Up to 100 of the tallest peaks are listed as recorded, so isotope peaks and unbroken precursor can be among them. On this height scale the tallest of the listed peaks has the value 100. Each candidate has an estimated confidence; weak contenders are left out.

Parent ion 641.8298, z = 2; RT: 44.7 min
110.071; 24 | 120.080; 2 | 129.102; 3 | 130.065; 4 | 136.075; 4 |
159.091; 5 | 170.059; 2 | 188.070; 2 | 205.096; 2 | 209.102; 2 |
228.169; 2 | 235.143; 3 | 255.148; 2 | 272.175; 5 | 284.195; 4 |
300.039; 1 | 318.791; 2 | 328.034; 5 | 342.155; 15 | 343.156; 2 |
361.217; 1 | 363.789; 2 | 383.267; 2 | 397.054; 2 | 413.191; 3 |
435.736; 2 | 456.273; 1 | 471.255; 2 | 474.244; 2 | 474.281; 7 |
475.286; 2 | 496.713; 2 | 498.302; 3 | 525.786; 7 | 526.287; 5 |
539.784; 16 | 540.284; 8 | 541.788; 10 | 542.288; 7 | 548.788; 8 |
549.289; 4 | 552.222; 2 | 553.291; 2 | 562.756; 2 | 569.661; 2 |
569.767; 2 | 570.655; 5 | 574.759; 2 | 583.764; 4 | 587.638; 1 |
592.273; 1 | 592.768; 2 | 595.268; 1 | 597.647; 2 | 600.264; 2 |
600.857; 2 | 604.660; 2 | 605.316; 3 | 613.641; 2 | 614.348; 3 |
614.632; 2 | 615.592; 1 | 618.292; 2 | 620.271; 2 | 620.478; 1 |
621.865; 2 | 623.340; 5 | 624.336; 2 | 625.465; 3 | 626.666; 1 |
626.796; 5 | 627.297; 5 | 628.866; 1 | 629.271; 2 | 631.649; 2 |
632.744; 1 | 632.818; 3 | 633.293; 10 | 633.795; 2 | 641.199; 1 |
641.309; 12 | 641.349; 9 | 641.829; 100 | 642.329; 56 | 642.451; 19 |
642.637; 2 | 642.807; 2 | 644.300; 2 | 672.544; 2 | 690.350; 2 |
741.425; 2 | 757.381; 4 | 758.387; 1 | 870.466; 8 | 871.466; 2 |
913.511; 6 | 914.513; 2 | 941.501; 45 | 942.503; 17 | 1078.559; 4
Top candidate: AEARSEILAHW
How sure: confident, 99%
Modifications: none | Molecular formula: C57H87N17O17 | Precursor mass error: -1.2 ppm | Bonds covered: 6 of 10 | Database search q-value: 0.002 | From protein: Apolipoprotein B-100 (APOB, P04114) | Organism: Homo sapiens | Order taken from the database: A1-E2, A3-E6
Fragment ions: y(1) 205.096 | y(2) 342.155 | y(3) 413.191 | y(9)^2 541.788 | b(6) 644.300 | b(7) 757.381 | b(8) 870.466 | b(8)^2 435.736 | b(9) 941.501 | b(9)^2 471.255 | b(10) 1078.559 | b(10)^2 539.784 | a(9) 913.511 | prec-H2O^2 632.818 | prec^2 641.829 | internal AH 209.102 | imm. H 110.071 | imm. W 159.091 | y(2) 13C 343.156 | b(10)^2 13C 540.284 | y(9)^2 13C 542.288 | prec^2 13C 642.329 | b(7) 13C 758.387 | b(8) 13C 871.466 | a(9) 13C 914.513 | b(9) 13C 942.503

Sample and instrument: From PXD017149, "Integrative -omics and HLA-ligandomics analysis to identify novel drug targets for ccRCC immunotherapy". In terms of species, the sample is from Homo sapiens. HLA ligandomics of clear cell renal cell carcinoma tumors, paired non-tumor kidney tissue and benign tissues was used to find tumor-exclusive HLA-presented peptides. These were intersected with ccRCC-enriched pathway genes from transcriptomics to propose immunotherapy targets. Sample details: material: tumor tissue; clinical group: clear cell renal cell carcinoma; extract: HLA class I peptides (W6/32 immunoprecipitation). Measurement was carried out with no protease digestion. Fragmentation: HCD; instrument: LTQ Orbitrap.